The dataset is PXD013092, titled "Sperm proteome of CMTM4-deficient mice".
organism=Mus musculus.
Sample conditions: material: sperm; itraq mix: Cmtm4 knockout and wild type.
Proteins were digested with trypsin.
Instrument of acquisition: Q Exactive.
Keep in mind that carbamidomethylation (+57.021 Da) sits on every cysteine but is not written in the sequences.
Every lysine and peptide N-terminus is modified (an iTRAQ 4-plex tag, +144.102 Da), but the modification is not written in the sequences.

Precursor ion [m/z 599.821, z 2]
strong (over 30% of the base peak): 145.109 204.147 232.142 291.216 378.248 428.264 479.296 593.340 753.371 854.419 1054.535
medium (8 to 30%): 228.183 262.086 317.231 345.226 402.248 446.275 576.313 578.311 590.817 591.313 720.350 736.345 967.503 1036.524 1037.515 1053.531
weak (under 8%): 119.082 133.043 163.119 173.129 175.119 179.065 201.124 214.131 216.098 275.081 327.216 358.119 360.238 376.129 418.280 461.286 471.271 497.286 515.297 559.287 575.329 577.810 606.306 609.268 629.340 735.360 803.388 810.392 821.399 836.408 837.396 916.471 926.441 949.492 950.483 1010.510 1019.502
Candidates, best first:
1) SLTCNTSK	0.99
Chemical formula: C43[13C]6H87N13[15N]2O17S | Monoisotopic mass: 1197.6267 Da | Measured neutral mass: 1197.627 Da
Labelled peaks: 291.216 y1+, 378.248 y2+, 479.296 y3+, 593.340 y4+, 753.371 y5+, 854.419 y6+, 967.503 y7+, 232.142 b1+, 345.226 b2+, 446.275 b3+, 606.306 b4+, 720.350 b5+, 821.399 b6+, 360.238 y2-H2O+, 461.286 y3-H2O+, 575.329 y4-H2O+, 576.313 y4-NH3+, 735.360 y5-H2O+, 736.345 y5-NH3+, 836.408 y6-H2O+, 837.396 y6-NH3+, 949.492 y7-H2O+, 950.483 y7-NH3+, 327.216 b2-H2O+, 428.264 b3-H2O+, 803.388 b6-H2O+, 204.147 a1+, 317.231 a2+, 418.280 a3+, 578.311 a4+, 590.817 prec-H2O++, 591.313 prec-NH3++, 216.098 NT internal, 262.086 TC internal, 275.081 CN internal, 358.119 TCN-H2O internal, 376.129 TCN internal, 133.043 Imm-C(cam), 145.109 whole tag